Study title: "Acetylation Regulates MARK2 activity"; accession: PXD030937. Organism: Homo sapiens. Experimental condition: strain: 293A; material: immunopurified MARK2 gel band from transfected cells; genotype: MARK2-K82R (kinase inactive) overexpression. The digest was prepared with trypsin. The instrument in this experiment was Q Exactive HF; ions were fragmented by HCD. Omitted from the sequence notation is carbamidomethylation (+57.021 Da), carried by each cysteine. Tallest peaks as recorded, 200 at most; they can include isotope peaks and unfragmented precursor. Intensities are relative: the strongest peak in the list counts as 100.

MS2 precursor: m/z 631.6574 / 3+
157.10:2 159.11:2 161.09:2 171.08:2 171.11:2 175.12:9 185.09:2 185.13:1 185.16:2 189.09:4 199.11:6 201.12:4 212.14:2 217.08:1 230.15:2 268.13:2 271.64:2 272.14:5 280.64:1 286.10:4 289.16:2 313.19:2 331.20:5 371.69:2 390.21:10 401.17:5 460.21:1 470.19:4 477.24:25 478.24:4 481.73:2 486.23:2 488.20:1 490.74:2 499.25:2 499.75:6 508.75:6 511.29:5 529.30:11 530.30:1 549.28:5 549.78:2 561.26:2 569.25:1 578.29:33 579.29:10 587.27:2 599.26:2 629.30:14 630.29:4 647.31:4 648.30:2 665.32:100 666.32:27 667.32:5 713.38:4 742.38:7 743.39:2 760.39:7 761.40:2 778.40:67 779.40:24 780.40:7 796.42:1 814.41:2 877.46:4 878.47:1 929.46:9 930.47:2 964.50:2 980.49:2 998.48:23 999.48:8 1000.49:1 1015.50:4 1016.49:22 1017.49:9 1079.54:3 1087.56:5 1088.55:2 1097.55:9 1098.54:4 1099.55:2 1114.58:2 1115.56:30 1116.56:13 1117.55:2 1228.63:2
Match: KTTPTPSTN(+0.98)SVLSTSTNR
Confidence: firm
Alternative assignments: none
Calculated monoisotopic mass: 1891.9487 Da; Share of listed intensity explained: 89%; Bond coverage: 14 of 17; From protein: Serine/threonine-protein kinase MARK2 (MARK2, Q7KZI7); Residues: 465-482; Protein's organism: Homo sapiens; Precursor neutral mass: 1891.950 Da; Order not fixed by the main ion series: K1-T2, P4-T5, P6-S7
Fragment annotation: [(175.12, "y1"), (289.16, "y2"), (390.21, "y3"), (477.24, "y4"), (578.29, "y5"), (665.32, "y6"), (778.40, "y7"), (877.46, "y8"), (964.50, "y9"), (1079.54, "y10"), (230.15, "b2"), (331.20, "b3"), (529.30, "b5"), (713.38, "b7"), (929.46, "b9"), (1016.49, "b10"), (508.75, "b10++"), (1115.56, "b11"), (1228.63, "b12"), (272.14, "y2-NH3"), (460.21, "y4-NH3"), (561.26, "y5-NH3"), (280.64, "y5-H2O++"), (647.31, "y6-H2O"), (648.30, "y6-NH3"), (760.39, "y7-H2O"), (212.14, "b2-H2O"), (313.19, "b3-H2O"), (157.10, "b3-H2O++"), (511.29, "b5-H2O"), (796.42, "b8-H2O"), (998.48, "b10-H2O"), (499.75, "b10-H2O++"), (1097.55, "b11-H2O"), (549.28, "b11-H2O++"), (1087.56, "a11"), (161.09, "internal-ST-CO"), (171.08, "internal-ST-H2O"), (171.11, "internal-TP-CO"), (185.09, "internal-PS"), (189.09, "internal-ST"), (199.11, "internal-TP"), (201.12, "internal-LS"), (217.08, "internal-TN(+0.98)"), (401.17, "internal-PSTN(+0.98)"), (488.20, "internal-PSTN(+0.98)S"), (587.27, "internal-PSTN(+0.98)SV"), (530.30, "b5 iso1"), (549.78, "b11-H2O++ iso1"), (579.29, "y5 iso1"), (666.32, "y6 iso1"), (667.32, "y6 iso2"), (761.40, "y7-H2O iso1"), (779.40, "y7 iso1"), (780.40, "y7 iso2"), (930.47, "b9 iso1"), (999.48, "b10-H2O iso1"), (1000.49, "b10-H2O iso2"), (1017.49, "b10 iso1"), (1088.55, "a11 iso1"), (1098.54, "b11-H2O iso1"), (1099.55, "b11-H2O iso2"), (1116.56, "b11 iso1")]